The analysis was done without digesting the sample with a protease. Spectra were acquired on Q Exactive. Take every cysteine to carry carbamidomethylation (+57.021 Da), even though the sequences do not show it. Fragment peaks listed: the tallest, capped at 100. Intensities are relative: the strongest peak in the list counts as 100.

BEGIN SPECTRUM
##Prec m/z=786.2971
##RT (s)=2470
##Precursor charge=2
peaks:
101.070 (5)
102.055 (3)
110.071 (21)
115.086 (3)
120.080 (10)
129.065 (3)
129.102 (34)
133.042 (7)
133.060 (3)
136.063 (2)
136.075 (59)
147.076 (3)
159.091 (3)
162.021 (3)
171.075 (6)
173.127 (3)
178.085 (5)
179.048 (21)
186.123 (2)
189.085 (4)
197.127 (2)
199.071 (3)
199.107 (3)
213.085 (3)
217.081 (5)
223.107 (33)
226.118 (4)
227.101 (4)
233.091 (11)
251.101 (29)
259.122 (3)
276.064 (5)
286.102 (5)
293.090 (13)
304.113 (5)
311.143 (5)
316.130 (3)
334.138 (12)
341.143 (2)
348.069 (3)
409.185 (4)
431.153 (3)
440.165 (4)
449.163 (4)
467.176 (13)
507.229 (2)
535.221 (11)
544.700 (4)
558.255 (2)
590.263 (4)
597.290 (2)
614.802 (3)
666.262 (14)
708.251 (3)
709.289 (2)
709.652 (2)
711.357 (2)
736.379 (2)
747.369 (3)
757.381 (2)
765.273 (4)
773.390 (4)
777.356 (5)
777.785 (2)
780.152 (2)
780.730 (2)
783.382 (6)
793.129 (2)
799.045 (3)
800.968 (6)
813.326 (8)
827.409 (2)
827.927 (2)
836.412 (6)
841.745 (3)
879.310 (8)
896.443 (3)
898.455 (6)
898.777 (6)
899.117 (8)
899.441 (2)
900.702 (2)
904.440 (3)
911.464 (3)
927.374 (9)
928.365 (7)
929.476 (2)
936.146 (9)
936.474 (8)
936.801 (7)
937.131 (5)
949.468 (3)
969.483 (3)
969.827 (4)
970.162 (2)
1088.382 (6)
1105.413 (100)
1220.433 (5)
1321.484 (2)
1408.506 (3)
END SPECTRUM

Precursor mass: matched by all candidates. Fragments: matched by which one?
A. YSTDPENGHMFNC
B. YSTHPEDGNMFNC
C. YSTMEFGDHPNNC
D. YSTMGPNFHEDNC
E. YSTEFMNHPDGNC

The answer is A, YSTDPENGHMFNC. Match counts for b and y ions: 12 for A, 7 for B, 6 for C, 6 for D and 6 for E.

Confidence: very strong
Ion assignments:
- y1, 179.048
- y2, 293.090
- y3, 440.165
- y5, 708.251
- y6, 765.273
- y7, 879.310
- y9, 1105.413
- y10, 1220.433
- y11, 1321.484
- y12, 1408.506
- b2, 251.101
- b4, 467.176
- y2-NH3, 276.064
- y9-NH3, 1088.382
- y9-NH3++, 544.700
- b2-H2O, 233.091
- b3-H2O, 334.138
- b4-H2O, 449.163
- a2, 223.107
- precursor-NH3++, 777.785
- internal-ST-H2O, 171.075
- internal-ST, 189.085
- internal-TD-H2O, 199.071
- internal-PE-CO, 199.107
- internal-DP, 213.085
- internal-TD, 217.081
- internal-PE, 227.101
- internal-STD-H2O, 286.102
- internal-STD, 304.113
- internal-PEN, 341.143
- internal-PENGH, 535.221
- internal-PENGHM, 666.262
- imm. E, 102.055
- imm. H, 110.071
- imm. F, 120.080
- imm. C(cam), 133.042
- imm. Y, 136.075